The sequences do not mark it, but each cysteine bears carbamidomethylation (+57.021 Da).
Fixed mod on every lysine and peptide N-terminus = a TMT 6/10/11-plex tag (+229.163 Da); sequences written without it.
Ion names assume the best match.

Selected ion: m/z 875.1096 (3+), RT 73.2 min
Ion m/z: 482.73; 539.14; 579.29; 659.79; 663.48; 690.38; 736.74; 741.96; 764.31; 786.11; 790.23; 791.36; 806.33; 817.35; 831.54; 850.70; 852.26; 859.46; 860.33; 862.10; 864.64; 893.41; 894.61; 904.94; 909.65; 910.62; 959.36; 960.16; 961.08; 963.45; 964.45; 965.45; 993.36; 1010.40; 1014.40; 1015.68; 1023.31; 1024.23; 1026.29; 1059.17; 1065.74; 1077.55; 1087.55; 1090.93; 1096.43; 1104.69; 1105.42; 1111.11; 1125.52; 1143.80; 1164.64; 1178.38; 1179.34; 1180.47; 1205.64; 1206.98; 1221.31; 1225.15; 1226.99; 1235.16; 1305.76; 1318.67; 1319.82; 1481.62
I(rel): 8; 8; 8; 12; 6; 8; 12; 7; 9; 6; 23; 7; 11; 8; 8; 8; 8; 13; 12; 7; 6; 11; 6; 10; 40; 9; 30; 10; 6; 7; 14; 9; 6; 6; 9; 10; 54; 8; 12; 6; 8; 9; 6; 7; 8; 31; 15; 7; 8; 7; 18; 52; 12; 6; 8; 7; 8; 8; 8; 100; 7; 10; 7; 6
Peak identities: 579.29 = y(4); 806.33 = y(6); 1305.76 = y(10); 764.31 = b(5); 893.41 = b(6); 964.45 = b(7); 1077.55 = b(8); 1205.64 = b(9); 1318.67 = b(10); 659.79 = b(10)++; 1481.62 = b(11); 909.65 = b(14)++; 959.36 = b(15)++; 1023.31 = b(16)++; 1104.69 = b(17)++; 1178.38 = b(18)++; 690.38 = y(5)-NH3; 859.46 = y(7)-H2O; 1125.52 = y(9)-NH3; 965.45 = b(7) isotope; 1319.82 = b(10) isotope
Call: AGNYEEALQLYQHAVQYFLH (confident, 99%)
Chemical formula: C119[13C]4H176N29[15N]O34; Monoisotopic mass: 2622.3070 Da; Precursor neutral mass: 2622.307 Da; Order not fixed by the main ion series: A1-E5, Q12-A14, L19-H20

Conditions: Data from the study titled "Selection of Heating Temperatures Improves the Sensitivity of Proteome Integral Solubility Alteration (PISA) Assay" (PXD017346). Source species: Homo sapiens. The study evaluates how the choice of heating temperatures affects the sensitivity of the proteome integral solubility alteration (PISA) thermal shift assay. Human cell line lysate was treated with a ligand (here 10 mM NAD) or control, heated at selected temperatures (52 and 54 °C), and the soluble fractions were compared by TMT-based quantitative proteomics. Lysates reduced (TCEP), alkylated (iodoacetamide), SP3 on-bead Lys-C/trypsin digestion, TMT labelling, pooling, high-pH reversed-phase fractionation into 24 fractions; LC-MS/MS with FAIMS on Orbitrap Fusion. Sample conditions: material: cell line lysate. The peptides result from digestion with trypsin. Mass spectrometer Orbitrap Fusion, fragmentation CID. The fragment scans are low resolution (about ±0.5 m/z).